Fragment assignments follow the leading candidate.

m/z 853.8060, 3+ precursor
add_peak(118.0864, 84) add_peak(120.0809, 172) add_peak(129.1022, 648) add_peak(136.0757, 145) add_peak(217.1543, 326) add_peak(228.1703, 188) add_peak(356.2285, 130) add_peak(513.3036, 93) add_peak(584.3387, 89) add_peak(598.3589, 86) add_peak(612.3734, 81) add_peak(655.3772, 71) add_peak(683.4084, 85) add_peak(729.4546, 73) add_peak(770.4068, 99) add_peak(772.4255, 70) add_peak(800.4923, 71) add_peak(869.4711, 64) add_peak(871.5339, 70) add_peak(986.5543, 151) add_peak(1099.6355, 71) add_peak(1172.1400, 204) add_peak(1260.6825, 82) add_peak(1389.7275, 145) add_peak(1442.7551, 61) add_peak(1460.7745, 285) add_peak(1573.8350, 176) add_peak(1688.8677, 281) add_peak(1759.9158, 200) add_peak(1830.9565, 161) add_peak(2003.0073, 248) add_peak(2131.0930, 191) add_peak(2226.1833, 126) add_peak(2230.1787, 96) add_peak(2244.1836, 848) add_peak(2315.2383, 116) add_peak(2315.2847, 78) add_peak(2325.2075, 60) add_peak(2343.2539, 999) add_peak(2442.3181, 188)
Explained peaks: 118.0864 = y1+, 120.0809 = F immonium, 217.1543 = y2+, 228.1703 = b2+, 356.2285 = b3+, 598.3589 = b5+, 729.4546 = y7+, 800.4923 = y8+, 871.5339 = y9+, 986.5543 = y10+, 1099.6355 = y11+, 1172.1400 = b22++, 1260.6825 = b11+, 1389.7275 = b12+, 1442.7551 = b13-H2O+, 1460.7745 = b13+, 1573.8350 = b14+, 1688.8677 = b15+, 1759.9158 = b16+, 1830.9565 = b17+, 2003.0073 = b19+, 2131.0930 = b20+, 2226.1833 = b21-H2O+, 2244.1836 = b21+, 2315.2383 = y22-NH3+, 2325.2075 = b22-H2O+, 2343.2539 = b22+, 2442.3181 = b23+
Likeliest peptide: VKQIESKTAFQEALDAAGDKLVVV (prob. 98%)
Chemical formula: C114H191N29O37
Theoretical neutral mass: 2558.3956 Da
Backbone bonds with an ion: 15 of 23
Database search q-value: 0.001
From protein: Thioredoxin (TXN, P10599)
Protein's organism: Homo sapiens
Observed mass: 2558.396 Da
Residues whose order the peaks leave open: V1-K2, I4-E5, S6-Q11, G18-D19

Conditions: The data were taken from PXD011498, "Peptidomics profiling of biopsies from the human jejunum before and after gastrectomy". The sample under study is from Homo sapiens. Data were acquired on peptides that had not been treated with a protease. Acquired on Q Exactive.